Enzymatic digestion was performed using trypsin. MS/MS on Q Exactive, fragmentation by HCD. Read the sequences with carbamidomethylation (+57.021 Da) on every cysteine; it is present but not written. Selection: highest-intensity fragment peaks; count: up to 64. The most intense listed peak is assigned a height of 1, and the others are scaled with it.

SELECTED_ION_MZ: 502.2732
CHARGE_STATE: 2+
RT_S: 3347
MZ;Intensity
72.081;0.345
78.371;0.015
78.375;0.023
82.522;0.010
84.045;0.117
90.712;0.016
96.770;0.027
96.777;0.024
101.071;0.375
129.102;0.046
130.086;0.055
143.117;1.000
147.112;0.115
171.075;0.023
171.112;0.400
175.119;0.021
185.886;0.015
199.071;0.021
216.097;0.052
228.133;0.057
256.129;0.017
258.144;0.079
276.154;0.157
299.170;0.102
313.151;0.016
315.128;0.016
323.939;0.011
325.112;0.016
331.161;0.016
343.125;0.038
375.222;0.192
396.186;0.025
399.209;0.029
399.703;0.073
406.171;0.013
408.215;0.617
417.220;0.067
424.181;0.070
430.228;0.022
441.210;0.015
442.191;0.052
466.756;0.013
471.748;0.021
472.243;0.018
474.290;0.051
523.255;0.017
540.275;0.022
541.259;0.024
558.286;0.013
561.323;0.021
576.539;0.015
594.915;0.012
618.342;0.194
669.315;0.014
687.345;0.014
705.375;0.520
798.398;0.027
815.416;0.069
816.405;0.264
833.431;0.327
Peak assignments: 72.081 V immonium | 84.045 E-18 immonium | 101.071 Q immonium | 129.102 y1-18 | 130.086 y1-17 | 143.117 a2 | 147.112 y1 | 171.112 b2 | 216.097 internal QS | 228.133 internal VQ | 258.144 y2-18 | 276.154 y2 | 299.170 b3 | 331.161 internal SGSV | 375.222 y3 | 408.215 y8-18^2 | 417.220 y8^2 | 466.756 y9^2 | 474.290 y4 | 561.323 y5 | 618.342 y6 | 705.375 y7 | 815.416 y8-18 | 816.405 y8-17 | 833.431 y8
Peptide call: AVQSGSVVEK (99%)
Residues whose order the peaks leave open: none